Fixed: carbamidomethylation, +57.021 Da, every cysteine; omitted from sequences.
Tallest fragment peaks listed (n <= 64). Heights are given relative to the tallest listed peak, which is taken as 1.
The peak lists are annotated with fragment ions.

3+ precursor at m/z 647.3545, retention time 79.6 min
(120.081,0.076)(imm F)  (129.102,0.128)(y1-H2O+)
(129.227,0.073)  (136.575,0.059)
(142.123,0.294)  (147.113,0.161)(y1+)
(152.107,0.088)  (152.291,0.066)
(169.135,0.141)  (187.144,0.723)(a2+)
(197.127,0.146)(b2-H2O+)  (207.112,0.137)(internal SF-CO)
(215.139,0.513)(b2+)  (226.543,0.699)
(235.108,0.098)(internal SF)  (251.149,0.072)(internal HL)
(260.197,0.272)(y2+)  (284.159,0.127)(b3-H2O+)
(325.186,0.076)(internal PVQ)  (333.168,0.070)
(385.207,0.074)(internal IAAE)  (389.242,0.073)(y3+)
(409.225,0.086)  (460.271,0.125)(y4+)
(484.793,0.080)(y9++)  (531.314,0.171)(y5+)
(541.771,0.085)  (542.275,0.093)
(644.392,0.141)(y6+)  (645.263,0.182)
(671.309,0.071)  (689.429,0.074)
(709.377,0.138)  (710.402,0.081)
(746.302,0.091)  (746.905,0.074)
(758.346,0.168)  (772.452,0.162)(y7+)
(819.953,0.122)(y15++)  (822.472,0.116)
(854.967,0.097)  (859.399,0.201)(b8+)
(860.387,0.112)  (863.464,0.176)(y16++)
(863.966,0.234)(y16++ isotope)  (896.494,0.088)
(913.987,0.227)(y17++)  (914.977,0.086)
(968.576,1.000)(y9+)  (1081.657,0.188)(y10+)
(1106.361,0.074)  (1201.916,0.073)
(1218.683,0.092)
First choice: ITSFDASHLPVQIAAEIK
How sure: confident, 99%
Lower-ranked matches: none close
Mods: none | Calculated mass: 1939.0415 Da | Backbone bonds with an ion: 12 of 17 | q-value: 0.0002 | Source protein: 3-oxoacyl-[acyl-carrier-protein] synthase 2 (SAMN02745226_00606, A0A1M7S6Z7) | Protein positions: 36-53 | Species: Fervidobacterium gondwanense | Precursor neutral mass: 1939.042 Da

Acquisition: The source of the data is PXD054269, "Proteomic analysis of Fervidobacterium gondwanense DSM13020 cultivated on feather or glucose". The analysed material came from Fervidobacterium gondwanense DSM 13020. Conditions of this sample: strain: DSM 13020; genome: CP126501. Enzymatic digestion was performed using trypsin. Measurements were performed with Orbitrap Exploris 480 as the instrument.